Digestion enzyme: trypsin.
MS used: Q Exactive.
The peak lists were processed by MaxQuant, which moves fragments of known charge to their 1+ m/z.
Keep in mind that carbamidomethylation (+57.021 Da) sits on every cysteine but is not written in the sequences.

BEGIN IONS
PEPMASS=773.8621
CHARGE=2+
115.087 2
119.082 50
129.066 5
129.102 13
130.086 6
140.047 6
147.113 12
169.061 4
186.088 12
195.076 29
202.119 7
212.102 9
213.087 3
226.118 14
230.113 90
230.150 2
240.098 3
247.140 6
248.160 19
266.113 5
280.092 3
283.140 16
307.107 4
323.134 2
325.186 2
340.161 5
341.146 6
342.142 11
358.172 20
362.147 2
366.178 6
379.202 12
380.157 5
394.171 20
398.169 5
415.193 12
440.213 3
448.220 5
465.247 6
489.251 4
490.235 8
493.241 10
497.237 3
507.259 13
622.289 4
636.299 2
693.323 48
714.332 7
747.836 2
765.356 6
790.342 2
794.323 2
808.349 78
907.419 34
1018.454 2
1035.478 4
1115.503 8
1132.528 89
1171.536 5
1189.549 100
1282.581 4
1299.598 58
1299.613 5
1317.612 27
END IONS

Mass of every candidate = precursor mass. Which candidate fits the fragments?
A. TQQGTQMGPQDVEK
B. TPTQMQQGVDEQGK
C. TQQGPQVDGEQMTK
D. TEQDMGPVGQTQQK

Pick C, TQQGPQVDGEQMTK.

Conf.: near certain, 99%
Assigned peaks: 129.102 (y(1)-H2O), 130.086 (y(1)-NH3), 147.113 (y(1)), 186.088 (internal-QG), 202.119 (a(2)), 212.102 (b(2)-H2O), 213.087 (b(2)-NH3), 226.118 (internal-PQ), 230.113 (b(2)), 230.150 (y(2)-H2O), 248.160 (y(2)), 283.140 (internal-QGP), 325.186 (internal-PQV), 340.161 (b(3)-H2O), 341.146 (b(3)-NH3), 358.172 (b(3)), 379.202 (y(3)), 398.169 (b(4)-NH3), 415.193 (b(4)), 440.213 (internal-PQVD), 489.251 (y(4)-H2O), 490.235 (y(4)-NH3), 497.237 (internal-PQVDG), 507.259 (y(4)), 622.289 (b(6)-H2O), 636.299 (y(5)), 693.323 (y(6)), 714.332 (y(13)-H2O(2+)), 790.342 (y(7)-H2O), 808.349 (y(7)), 907.419 (y(8)), 1018.454 (y(9)-NH3), 1035.478 (y(9)), 1115.503 (y(10)-NH3), 1132.528 (y(10)), 1171.536 (y(11)-H2O), 1189.549 (y(11)), 1299.598 (y(12)-H2O), 1317.612 (y(12))